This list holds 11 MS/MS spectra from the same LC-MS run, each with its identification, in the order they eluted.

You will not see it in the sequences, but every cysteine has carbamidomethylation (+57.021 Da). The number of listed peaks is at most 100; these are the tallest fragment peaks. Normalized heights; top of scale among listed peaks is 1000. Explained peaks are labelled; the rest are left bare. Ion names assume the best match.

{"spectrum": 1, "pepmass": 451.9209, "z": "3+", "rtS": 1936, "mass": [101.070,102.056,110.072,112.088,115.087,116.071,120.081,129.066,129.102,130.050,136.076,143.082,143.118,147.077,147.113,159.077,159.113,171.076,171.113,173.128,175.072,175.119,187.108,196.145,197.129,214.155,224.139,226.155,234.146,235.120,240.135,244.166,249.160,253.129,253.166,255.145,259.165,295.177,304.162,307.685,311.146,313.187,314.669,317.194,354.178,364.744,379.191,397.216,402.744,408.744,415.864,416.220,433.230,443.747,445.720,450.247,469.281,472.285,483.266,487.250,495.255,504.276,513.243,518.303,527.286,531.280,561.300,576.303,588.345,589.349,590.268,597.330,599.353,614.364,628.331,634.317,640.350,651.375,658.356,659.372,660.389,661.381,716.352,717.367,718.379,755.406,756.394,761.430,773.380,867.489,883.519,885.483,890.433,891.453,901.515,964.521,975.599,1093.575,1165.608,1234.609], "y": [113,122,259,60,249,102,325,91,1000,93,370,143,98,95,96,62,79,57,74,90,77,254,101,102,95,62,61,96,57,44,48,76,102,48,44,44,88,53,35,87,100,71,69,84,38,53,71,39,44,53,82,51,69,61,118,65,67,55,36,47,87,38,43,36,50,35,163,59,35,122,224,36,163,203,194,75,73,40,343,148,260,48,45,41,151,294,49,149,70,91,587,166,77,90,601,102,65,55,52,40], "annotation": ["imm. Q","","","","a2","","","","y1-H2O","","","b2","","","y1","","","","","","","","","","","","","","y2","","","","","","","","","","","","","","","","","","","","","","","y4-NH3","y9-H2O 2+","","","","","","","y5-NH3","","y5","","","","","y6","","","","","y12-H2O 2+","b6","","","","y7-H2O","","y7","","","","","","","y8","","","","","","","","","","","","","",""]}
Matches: {"AAIKSQPPGAQASK": "99%"}
Calculated monoisotopic mass: 1352.7412 Da
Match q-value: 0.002
Species: Mus musculus
Order not shown by the fragments: I3-Q6, A10-A12

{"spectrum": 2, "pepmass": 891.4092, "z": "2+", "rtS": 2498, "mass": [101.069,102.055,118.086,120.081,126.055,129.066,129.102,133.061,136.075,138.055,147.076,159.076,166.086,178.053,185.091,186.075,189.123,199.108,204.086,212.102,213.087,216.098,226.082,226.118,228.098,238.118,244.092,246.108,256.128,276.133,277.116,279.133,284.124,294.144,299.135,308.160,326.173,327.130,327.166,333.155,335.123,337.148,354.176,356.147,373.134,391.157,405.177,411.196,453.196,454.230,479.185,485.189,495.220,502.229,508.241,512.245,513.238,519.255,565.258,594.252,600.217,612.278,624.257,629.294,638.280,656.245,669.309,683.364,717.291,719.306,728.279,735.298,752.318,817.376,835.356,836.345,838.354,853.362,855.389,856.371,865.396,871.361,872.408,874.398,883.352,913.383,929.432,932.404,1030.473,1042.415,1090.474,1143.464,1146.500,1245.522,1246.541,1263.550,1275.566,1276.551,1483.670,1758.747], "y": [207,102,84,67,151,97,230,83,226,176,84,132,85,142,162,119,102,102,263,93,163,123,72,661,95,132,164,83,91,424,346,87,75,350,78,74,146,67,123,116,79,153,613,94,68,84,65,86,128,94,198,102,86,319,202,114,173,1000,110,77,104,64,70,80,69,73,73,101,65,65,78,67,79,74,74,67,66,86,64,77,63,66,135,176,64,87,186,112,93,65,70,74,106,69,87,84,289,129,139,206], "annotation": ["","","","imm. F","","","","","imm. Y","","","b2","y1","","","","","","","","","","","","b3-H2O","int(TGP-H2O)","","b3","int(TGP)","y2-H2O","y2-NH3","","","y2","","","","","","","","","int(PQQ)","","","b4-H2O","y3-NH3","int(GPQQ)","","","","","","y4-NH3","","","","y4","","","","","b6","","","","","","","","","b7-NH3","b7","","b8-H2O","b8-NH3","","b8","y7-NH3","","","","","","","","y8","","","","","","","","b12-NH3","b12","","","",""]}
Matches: {"SASYSQQTGPQQPQQF": "99%"}
Calculated monoisotopic mass: 1780.8016 Da
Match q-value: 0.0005
Species: Mus musculus
Order not shown by the fragments: S1-A2, Y4-Q6, G9-Q12, P13-Q14

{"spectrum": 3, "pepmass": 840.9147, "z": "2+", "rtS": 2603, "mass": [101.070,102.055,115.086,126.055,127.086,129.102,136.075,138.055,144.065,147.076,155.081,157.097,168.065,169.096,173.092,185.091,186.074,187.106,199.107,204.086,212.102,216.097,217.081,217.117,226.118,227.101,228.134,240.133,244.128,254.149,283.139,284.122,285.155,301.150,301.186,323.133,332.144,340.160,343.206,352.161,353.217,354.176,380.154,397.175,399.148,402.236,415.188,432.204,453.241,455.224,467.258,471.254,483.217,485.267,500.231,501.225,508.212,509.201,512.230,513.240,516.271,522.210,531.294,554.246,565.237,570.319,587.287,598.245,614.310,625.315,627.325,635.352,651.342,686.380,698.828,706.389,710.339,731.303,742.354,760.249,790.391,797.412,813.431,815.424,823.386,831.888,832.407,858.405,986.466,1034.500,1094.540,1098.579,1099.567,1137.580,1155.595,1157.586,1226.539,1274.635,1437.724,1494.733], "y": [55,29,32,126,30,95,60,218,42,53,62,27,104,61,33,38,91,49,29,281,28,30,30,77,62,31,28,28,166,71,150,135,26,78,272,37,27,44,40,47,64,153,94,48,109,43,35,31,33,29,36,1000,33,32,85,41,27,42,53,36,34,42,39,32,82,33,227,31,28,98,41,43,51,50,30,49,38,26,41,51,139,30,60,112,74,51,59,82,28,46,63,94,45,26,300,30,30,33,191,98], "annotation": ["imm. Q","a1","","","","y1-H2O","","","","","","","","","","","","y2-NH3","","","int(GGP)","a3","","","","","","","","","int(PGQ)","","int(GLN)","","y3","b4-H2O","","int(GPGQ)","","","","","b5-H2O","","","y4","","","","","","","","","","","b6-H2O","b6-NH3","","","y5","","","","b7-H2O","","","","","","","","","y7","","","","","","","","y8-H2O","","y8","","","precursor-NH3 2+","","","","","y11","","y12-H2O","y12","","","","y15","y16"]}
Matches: {"EGGPGQGPSVEGLNTPGK": "99%"}
Calculated monoisotopic mass: 1679.8115 Da
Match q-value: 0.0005
Species: Mus musculus
Order not shown by the fragments: E1-G2, P4-Q6, P8-V10, G12-L13, P16-K18

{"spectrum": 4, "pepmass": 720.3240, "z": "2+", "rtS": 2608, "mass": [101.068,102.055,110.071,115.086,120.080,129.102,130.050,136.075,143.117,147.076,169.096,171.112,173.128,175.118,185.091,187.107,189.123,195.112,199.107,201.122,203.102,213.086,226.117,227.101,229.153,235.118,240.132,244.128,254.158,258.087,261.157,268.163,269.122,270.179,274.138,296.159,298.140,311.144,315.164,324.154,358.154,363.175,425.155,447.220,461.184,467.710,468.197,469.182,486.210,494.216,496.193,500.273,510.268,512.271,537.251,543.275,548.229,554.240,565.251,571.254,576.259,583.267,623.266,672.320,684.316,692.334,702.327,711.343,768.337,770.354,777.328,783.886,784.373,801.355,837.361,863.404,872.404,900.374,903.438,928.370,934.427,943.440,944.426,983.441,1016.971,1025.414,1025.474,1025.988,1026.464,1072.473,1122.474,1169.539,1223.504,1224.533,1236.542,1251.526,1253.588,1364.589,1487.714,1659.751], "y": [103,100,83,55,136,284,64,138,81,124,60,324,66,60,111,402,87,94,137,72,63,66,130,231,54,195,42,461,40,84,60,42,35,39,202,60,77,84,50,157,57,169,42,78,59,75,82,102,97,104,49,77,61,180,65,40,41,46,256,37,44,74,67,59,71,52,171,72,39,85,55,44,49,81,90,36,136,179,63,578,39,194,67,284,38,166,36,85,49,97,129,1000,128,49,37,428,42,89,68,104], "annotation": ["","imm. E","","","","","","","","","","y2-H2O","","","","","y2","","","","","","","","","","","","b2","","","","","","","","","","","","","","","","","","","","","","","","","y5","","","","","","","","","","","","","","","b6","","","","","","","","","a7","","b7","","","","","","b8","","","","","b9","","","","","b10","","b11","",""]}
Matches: {"RPPQECCPPELG": "90%"}
Calculated monoisotopic mass: 1438.6333 Da
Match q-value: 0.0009
Species: Mus musculus
Order not shown by the fragments: R1-P2, P3-C6

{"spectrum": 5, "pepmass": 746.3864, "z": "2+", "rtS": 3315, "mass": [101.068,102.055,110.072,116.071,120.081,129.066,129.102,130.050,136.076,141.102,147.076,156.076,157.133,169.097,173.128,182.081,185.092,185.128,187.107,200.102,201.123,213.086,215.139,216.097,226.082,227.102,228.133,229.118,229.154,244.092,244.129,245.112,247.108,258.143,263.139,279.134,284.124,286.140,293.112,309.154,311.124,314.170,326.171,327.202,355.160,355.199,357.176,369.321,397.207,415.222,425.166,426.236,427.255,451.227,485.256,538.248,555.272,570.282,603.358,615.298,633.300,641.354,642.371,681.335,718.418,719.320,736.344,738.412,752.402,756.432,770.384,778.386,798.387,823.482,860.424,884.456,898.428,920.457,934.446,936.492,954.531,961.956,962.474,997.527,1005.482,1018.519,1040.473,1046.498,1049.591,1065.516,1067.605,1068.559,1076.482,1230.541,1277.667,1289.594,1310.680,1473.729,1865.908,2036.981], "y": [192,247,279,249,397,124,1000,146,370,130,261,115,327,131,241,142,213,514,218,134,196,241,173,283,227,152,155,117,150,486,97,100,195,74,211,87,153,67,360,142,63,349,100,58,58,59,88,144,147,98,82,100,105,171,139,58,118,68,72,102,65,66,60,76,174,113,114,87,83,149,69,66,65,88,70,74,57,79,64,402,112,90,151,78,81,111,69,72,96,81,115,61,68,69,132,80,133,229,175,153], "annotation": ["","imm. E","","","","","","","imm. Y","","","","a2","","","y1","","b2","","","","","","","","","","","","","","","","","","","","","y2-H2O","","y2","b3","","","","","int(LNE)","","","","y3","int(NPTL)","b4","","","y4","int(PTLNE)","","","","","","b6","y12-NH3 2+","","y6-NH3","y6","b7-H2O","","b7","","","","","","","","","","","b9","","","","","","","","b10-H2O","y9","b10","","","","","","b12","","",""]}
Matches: {"LAELKSNPTLNEY": "99%"}
Calculated monoisotopic mass: 1490.7617 Da
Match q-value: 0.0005
Species: Mus musculus
Order not shown by the fragments: L1-A2, K5-S6, P8-T9

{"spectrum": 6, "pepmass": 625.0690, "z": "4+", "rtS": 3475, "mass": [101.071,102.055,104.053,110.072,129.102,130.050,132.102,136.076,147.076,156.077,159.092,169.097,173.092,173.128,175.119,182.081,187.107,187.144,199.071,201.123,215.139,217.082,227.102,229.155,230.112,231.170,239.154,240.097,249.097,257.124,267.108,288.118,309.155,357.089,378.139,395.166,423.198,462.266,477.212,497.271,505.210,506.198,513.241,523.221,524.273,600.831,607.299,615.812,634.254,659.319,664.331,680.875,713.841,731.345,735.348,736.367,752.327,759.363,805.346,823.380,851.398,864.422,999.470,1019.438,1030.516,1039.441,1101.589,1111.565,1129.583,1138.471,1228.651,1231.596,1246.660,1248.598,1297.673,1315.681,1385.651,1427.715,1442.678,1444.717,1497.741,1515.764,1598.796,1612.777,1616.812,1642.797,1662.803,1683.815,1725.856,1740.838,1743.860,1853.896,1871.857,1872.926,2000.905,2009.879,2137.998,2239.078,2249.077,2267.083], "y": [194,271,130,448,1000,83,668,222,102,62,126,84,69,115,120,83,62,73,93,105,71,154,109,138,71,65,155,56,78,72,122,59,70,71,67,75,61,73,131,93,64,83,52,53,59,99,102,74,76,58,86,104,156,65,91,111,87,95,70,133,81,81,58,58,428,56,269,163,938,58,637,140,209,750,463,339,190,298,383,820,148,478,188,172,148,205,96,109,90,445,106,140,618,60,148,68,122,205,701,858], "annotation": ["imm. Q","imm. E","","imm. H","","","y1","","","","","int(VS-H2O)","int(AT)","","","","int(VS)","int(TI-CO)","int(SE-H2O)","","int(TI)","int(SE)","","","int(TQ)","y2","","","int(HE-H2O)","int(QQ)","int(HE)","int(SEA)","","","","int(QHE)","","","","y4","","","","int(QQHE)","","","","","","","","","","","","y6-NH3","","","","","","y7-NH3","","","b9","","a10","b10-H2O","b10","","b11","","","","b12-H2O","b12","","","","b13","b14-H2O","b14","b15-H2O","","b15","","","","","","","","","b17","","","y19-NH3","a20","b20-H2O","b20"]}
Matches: {"KTIETRDGEVVSEATQQQHEVL": "99%"}
Calculated monoisotopic mass: 2496.2456 Da
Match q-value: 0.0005
Species: Mus musculus
Order not shown by the fragments: K1-E9, H19-E20

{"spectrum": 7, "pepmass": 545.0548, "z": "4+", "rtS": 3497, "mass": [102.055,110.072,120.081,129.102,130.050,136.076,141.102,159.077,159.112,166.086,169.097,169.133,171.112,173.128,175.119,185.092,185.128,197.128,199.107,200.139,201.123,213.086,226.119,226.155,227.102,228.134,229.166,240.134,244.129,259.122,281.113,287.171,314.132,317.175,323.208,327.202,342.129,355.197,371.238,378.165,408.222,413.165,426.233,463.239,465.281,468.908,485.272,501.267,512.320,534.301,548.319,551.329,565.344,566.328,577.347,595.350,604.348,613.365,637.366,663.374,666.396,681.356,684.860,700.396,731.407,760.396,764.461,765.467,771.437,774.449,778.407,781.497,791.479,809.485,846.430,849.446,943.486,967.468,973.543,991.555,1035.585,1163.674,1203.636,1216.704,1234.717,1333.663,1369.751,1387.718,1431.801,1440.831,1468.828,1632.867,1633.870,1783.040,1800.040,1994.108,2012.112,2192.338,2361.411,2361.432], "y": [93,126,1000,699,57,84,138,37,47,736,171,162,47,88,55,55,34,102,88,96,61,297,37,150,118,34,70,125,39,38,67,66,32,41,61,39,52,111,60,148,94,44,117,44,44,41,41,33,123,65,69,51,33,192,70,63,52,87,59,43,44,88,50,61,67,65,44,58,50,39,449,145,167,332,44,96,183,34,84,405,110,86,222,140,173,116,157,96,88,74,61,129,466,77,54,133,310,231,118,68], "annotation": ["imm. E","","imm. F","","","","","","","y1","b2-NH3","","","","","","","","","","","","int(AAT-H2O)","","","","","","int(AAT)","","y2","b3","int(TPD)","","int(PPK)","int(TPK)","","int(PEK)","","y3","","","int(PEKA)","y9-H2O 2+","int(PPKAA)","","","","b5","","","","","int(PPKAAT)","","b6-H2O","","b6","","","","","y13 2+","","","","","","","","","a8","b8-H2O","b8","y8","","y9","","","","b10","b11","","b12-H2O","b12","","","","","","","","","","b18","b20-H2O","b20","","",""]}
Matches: {"KGTPKTPVPEKAPPKAATPDF": "99%"}
Calculated monoisotopic mass: 2176.1892 Da
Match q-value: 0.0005
Species: Mus musculus
Order not shown by the fragments: K1-T3, P4-K5, P7-V8, P9-E10, P14-T18

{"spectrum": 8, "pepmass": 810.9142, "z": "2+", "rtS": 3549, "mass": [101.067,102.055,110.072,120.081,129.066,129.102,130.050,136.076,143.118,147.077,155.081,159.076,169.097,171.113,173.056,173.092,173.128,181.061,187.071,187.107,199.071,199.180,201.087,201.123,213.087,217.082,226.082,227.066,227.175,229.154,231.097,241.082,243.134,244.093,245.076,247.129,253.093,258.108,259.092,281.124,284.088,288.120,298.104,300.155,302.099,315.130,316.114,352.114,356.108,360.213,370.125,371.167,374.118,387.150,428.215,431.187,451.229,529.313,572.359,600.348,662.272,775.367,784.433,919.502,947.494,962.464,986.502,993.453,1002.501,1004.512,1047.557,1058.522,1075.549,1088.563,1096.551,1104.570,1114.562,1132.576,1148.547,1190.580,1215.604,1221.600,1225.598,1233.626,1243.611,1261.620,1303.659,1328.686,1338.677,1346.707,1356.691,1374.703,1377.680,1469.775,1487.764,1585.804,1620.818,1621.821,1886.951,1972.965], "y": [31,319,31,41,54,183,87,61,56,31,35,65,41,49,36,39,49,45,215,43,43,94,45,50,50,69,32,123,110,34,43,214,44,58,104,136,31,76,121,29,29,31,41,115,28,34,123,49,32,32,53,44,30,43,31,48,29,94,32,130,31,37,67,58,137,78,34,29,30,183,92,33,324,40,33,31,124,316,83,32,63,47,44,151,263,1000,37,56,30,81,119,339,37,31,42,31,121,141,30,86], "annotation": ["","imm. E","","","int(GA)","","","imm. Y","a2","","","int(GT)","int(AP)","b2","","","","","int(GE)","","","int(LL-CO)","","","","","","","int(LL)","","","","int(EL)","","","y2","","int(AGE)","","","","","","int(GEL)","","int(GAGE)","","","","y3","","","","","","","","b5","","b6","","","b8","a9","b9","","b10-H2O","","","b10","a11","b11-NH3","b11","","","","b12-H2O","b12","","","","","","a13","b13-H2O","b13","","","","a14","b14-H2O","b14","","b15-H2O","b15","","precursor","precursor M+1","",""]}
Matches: {"LGTTRAPSYGAGELLD": "99%"}
Calculated monoisotopic mass: 1619.8155 Da
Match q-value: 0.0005
Species: Mus musculus
Order not shown by the fragments: L1-G2, T3-R5, P7-S8

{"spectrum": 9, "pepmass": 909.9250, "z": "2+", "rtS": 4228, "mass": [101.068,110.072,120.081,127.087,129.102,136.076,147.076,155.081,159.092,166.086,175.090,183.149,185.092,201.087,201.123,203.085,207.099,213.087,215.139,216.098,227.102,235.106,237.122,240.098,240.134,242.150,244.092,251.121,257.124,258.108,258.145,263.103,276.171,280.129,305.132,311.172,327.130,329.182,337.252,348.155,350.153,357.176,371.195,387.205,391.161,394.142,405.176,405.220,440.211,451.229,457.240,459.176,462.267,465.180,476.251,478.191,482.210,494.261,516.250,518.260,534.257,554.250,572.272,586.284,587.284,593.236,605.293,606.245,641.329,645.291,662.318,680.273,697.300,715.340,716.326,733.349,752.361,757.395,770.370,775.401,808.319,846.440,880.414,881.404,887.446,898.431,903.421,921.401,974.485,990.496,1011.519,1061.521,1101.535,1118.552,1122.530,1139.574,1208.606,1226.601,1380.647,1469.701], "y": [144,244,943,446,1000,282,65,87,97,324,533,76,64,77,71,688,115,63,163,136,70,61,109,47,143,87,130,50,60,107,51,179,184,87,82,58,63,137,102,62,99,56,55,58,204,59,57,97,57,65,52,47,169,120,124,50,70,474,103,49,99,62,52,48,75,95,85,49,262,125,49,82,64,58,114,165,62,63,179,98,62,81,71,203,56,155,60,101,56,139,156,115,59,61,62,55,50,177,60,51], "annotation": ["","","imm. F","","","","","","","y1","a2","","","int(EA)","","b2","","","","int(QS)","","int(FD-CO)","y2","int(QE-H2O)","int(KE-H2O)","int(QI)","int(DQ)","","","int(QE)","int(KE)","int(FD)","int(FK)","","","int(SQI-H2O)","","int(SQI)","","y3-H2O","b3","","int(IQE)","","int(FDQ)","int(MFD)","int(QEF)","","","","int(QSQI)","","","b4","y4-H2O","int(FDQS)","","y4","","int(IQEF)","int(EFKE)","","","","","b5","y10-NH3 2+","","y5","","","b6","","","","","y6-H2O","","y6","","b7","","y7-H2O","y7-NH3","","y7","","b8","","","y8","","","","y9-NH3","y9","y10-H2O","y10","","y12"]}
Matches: {"AMFDQSQIQEFKEAF": "99%"}
Calculated monoisotopic mass: 1817.8294 Da
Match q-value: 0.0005
Order not shown by the fragments: A1-M2, K12-E13

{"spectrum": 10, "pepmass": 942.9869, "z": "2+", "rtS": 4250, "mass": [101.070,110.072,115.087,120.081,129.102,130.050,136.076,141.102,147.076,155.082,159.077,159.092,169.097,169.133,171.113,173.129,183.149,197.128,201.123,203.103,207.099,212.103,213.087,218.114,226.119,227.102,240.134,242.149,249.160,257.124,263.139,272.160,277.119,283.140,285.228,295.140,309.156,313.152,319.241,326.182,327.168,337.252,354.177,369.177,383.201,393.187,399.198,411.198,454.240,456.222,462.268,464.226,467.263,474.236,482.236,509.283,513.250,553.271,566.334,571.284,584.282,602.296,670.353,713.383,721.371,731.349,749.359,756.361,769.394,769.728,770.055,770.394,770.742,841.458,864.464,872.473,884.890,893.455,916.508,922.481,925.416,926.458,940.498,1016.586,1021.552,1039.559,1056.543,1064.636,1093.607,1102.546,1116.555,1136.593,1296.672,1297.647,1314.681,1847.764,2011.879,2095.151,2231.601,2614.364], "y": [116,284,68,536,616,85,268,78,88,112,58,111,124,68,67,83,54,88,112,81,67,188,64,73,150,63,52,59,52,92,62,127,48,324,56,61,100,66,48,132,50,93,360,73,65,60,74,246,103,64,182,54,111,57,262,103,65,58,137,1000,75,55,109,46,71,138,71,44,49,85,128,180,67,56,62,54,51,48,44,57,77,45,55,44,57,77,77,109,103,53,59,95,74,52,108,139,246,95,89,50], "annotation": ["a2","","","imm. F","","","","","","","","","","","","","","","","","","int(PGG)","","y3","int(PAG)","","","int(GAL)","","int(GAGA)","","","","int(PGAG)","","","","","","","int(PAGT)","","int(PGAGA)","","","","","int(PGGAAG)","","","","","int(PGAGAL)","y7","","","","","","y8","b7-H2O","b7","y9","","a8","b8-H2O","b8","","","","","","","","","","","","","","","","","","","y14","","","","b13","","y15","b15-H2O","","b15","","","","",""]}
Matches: {"GAFPAGTFPGAGALVPGGAAGAA": "90%"}
Calculated monoisotopic mass: 1883.9530 Da
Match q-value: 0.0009
Order not shown by the fragments: G1-T7, G10-A13, G17-A20, G21-A23

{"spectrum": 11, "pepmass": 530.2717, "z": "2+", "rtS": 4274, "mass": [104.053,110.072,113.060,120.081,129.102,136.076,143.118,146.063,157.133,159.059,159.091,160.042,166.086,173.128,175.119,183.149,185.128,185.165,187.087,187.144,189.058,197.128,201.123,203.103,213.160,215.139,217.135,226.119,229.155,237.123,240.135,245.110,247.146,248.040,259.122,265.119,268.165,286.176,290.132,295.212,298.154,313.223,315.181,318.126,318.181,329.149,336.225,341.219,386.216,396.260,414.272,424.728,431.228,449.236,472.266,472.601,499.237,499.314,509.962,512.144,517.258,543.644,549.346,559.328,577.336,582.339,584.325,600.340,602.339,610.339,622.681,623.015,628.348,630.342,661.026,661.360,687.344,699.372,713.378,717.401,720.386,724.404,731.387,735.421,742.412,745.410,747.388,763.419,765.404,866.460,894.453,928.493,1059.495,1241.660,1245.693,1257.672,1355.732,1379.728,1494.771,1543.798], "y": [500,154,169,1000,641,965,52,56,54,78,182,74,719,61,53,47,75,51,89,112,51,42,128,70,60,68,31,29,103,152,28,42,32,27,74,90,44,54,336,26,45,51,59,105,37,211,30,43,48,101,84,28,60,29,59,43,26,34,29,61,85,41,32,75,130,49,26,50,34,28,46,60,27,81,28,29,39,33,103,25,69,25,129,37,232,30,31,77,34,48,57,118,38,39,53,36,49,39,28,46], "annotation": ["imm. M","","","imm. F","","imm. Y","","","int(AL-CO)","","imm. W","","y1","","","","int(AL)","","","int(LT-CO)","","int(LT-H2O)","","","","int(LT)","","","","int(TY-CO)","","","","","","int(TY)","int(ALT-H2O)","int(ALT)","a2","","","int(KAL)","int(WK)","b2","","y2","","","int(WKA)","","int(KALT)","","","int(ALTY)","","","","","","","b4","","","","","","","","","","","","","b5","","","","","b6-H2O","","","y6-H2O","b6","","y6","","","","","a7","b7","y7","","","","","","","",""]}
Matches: {"MWKALTYF": "99%"}
Calculated monoisotopic mass: 1058.5259 Da
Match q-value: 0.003
Species: Mus musculus
Order not shown by the fragments: K3-A4

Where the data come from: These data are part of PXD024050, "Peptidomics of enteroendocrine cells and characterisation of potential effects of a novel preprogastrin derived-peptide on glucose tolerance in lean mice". The sample under study is from Mus musculus. These are peptides measured without any protease digest. The measurements were made on Q Exactive.